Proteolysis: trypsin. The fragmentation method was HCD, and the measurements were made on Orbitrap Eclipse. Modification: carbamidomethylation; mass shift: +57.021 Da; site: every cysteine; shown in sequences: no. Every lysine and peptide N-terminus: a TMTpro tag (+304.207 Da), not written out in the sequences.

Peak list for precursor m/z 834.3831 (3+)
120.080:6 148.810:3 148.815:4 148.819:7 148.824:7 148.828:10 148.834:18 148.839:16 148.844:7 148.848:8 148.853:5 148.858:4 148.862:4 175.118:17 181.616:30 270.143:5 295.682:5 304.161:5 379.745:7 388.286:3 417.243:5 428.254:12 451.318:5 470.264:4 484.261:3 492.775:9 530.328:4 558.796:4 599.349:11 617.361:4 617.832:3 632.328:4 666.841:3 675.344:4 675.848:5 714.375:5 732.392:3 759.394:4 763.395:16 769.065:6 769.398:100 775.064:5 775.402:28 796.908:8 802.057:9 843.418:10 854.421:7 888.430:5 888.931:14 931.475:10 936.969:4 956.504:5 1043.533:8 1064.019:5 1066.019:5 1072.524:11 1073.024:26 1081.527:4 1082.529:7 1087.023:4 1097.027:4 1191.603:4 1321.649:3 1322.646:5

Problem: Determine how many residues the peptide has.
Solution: Length: 17 residues.

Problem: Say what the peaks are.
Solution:
ion	m/z
y1 +R	175.12
y2 +E	304.16
y3 +I	417.24
y4 +I	530.33
b2^2 +ER	295.68
y5-H3PO4	599.35
y6-H3PO4	714.38
y7-H3PO4	843.42
y8-H3PO4	956.50
y9-H3PO4	1043.53
y11-H3PO4	1321.65
b5-H3PO4^2	428.25
b6-H3PO4^2	492.78
b9-H3PO4^2	675.34
F immonium	120.08
b9-H3PO4^2 iso1	675.85
y11-H3PO4 iso1	1322.65

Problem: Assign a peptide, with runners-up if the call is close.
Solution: ERPVS(+79.97)EMFSLEDS(+79.97)IIER (prob. 98%)

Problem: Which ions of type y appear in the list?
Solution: y1, y2, y3 and y4.

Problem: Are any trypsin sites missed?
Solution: Missed sites: 0.